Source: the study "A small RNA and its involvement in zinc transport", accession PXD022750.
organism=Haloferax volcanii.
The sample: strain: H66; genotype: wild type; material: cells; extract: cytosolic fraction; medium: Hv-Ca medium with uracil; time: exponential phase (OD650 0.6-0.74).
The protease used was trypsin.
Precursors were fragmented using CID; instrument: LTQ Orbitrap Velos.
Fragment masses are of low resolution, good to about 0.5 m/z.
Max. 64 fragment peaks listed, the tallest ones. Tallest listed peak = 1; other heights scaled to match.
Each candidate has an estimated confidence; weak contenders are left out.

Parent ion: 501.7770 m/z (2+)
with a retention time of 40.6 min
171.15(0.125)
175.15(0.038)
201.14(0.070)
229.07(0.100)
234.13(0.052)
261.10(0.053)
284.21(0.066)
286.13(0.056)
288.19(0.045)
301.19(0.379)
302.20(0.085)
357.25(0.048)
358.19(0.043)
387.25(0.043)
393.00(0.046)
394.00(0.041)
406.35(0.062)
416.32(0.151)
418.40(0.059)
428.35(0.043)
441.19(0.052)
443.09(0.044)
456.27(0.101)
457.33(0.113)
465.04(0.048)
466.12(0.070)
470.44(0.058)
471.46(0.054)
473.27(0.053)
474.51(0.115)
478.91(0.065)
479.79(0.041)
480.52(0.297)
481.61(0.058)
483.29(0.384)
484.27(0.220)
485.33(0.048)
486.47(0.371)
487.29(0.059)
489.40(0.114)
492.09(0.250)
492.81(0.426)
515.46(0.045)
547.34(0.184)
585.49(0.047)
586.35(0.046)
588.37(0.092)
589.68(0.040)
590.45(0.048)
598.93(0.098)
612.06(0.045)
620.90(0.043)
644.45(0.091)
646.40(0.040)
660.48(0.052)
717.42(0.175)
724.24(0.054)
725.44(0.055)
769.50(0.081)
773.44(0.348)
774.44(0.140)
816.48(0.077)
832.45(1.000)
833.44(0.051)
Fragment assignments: 171.15 [b2], 234.13 [y2], 286.13 [b3], 418.40 [y4], 456.27 [b5], 457.33 [y9-H2O^2], 492.81 [precursor-H2O^2], 547.34 [y5], 660.48 [y6], 717.42 [y7], 769.50 [b8], 832.45 [y8], 833.44 [y8 isotope]
Rank 1: AVDGLEALSK
Estimated probability: 0.99
Calculated mass: 1001.5393 Da; Mass error: +0.1 ppm; Neutral mass: 1001.539 Da